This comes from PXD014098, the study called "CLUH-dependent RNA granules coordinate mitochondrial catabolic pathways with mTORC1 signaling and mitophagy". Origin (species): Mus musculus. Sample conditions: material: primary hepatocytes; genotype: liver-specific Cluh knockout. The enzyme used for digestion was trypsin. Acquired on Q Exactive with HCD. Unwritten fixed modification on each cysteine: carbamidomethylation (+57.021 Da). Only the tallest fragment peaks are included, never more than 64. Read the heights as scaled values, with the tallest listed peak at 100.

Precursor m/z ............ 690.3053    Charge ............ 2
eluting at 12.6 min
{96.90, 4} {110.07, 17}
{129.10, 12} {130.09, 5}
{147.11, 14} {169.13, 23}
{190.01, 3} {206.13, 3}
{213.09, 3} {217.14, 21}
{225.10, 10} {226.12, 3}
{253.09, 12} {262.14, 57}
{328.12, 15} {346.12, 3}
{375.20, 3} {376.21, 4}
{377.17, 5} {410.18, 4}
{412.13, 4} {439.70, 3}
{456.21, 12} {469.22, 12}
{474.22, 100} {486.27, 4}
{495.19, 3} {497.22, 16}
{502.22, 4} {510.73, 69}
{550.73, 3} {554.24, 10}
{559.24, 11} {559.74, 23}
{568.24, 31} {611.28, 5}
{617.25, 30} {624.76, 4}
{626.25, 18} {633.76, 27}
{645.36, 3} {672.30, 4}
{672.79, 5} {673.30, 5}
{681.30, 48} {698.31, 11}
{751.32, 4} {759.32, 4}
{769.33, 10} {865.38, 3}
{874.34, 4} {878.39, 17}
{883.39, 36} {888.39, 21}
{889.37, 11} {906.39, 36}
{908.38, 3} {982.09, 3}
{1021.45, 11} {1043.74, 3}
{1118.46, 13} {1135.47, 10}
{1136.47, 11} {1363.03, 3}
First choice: LMDHGQSHPDDK [high, 99%]
PTMs: none; Chemical formula: C56H86N18O21S; Error: +1.8 ppm; Intensity explained: 84%; Bond coverage: 11 of 11; Protein match: MICOS complex subunit Mic27 (Apool, Q78IK4); Organism: Mus musculus
Peak assignments: 147.11 -> y1 | 262.14 -> y2 | 377.17 -> y3 | 474.22 -> y4 | 611.28 -> y5 | 698.31 -> y6 | 883.39 -> y8 | 510.73 -> y9^2 | 1135.47 -> y10 | 568.24 -> y10^2 | 633.76 -> y11^2 | 497.22 -> b4 | 554.24 -> b5 | 769.33 -> b7 | 906.39 -> b8 | 502.22 -> b9^2 | 1118.46 -> b10 | 559.74 -> b10^2 | 617.25 -> b11^2 | 129.10 -> y1-H2O | 130.09 -> y1-NH3 | 456.21 -> y4-H2O | 865.38 -> y8-H2O | 559.24 -> y10-H2O^2 | 624.76 -> y11-H2O^2 | 751.32 -> b7-H2O | 888.39 -> b8-H2O | 889.37 -> b8-NH3 | 550.73 -> b10-H2O^2 | 217.14 -> a2 | 469.22 -> a4 | 681.30 -> prec-H2O^2 | 213.09 -> int(PD) | 225.10 -> int(SH) | 253.09 -> int(DH) | 328.12 -> int(PDD) | 410.18 -> int(HGQS) | 110.07 -> imm H | 1136.47 -> y10 iso1